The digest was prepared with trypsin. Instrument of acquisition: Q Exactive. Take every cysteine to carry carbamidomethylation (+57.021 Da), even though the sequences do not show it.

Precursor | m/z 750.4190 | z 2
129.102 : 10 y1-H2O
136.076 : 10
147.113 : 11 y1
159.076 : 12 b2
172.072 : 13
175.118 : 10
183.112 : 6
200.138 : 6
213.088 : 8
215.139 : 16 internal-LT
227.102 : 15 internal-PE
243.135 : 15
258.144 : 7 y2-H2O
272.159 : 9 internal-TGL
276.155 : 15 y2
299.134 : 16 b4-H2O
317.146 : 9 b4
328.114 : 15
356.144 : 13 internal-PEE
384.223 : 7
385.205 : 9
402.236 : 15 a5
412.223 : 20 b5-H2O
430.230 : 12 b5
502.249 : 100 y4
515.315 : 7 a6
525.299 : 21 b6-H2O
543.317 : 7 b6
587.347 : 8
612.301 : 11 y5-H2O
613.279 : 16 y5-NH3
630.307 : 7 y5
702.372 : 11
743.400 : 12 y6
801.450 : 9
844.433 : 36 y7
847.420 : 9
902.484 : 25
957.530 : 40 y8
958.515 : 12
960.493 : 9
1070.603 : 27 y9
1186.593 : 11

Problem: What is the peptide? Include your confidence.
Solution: TGTGLLLTLQPEEK [almost certain]